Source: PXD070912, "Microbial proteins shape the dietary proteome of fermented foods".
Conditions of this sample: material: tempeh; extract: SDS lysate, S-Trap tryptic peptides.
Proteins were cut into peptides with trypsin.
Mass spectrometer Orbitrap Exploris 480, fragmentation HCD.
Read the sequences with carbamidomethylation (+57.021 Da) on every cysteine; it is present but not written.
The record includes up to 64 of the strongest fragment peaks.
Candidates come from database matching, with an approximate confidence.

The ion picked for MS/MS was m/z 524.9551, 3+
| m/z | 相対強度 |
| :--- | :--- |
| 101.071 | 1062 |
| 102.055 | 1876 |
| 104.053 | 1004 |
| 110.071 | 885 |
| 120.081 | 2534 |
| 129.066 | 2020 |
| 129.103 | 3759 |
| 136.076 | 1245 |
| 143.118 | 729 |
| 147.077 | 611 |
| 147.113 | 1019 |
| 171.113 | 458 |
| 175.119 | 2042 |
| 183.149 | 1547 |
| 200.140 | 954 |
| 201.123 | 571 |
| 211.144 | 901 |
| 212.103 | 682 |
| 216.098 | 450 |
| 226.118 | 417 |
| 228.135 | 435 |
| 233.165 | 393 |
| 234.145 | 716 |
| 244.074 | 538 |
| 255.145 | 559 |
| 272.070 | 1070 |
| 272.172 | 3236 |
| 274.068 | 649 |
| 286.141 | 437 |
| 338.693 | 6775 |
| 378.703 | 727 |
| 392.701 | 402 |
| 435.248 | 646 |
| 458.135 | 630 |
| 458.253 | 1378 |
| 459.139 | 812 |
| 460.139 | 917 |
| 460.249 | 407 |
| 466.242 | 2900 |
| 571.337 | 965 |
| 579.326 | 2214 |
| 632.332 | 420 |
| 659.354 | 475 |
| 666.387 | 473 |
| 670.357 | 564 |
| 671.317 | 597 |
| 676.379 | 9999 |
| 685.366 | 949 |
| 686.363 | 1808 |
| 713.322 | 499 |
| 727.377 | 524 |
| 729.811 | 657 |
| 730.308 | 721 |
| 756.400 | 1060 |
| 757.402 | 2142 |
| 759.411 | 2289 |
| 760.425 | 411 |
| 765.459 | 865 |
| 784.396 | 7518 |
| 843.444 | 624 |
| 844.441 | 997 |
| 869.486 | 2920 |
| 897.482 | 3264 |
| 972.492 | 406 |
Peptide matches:
* AEREALGGLPLYQR [high, 99%]
Formula: C69H113N21O21
Calculated mass: 1571.8420 Da
Mass error: +0.9 ppm
Precursor neutral mass: 1571.843 Da
Peak assignments:
ion	m/z
imm Q	101.071
imm E	102.055
imm Y	136.076
int(LG-28)	143.118
int(LG)	171.113
y1	175.119
int(LP-28)	183.149
int(LP)	211.144
int(LGG)	228.135
y5(2+)	338.693
b8(2+)	392.701
y3	466.242
y4	579.326
y5-17	659.354
b6	670.357
y5	676.379
b7	727.377
a8	756.400
b8	784.396
a9	869.486
b9	897.482